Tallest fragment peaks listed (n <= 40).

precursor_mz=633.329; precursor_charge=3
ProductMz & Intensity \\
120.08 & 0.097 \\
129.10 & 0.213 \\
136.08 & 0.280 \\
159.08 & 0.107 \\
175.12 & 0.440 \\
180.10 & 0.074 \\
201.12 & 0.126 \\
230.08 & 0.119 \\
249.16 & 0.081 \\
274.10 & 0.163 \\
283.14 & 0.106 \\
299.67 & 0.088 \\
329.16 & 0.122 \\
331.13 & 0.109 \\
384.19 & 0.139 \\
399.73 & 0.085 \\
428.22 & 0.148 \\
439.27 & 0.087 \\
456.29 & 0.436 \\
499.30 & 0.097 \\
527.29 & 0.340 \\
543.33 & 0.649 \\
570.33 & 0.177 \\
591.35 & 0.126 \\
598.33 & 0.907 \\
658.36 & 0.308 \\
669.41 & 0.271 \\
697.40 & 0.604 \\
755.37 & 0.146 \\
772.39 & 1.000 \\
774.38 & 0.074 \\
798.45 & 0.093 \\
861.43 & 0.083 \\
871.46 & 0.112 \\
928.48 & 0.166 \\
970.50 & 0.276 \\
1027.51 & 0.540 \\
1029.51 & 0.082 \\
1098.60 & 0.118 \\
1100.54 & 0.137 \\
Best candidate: RGDVVAVTGDGVNDSPALR
Estimated confidence: secure
Mods: none
Theoretical neutral mass: 1896.9654 Da
Explained intensity: 83%
Bond coverage: 13 of 18
Order not shown by the fragments: R1-D3, G9-D10, P16-L18
Fragment assignments:
175.12 y1
456.29 y4
543.33 y5
658.36 y6
772.39 y7
871.46 y8
928.48 y9
1100.54 y11
329.16 b3
428.22 b4
527.29 b5
598.33 b6
299.67 b6++
697.40 b7
798.45 b8
399.73 b8++
970.50 b10
1027.51 b11
439.27 y4-NH3
755.37 y7-NH3
570.33 a6
669.41 a7
159.08 int. TG
201.12 int. VT
230.08 int. ND
274.10 int. TGD
331.13 int. TGDG

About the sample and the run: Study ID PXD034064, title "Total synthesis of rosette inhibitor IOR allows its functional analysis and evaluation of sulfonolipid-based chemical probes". The protease here was trypsin.